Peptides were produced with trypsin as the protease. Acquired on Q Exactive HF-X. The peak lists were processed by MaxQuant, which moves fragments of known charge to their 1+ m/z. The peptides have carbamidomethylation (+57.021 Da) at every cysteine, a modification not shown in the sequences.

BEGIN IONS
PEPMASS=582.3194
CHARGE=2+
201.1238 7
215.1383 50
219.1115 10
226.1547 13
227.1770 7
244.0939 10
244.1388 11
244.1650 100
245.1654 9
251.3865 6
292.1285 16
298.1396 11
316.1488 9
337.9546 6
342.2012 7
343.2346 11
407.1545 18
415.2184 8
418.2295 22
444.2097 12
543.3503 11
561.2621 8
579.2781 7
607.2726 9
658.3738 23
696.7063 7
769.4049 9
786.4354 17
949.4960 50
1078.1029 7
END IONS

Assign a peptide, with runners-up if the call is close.
1) TLYQDSIVPK (firm)

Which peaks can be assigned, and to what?
201.1238 int. SI, 215.1383 b2, 226.1547 y2-H2O, 244.0939 int. QD, 244.1650 y2, 292.1285 int. YQ, 298.1396 int. DSI-H2O, 316.1488 int. DSI, 343.2346 y3, 407.1545 int. YQD, 415.2184 int. DSIV, 444.2097 int. QDSI, 543.3503 y5, 658.3738 y6, 769.4049 y7-NH3, 786.4354 y7, 949.4960 y8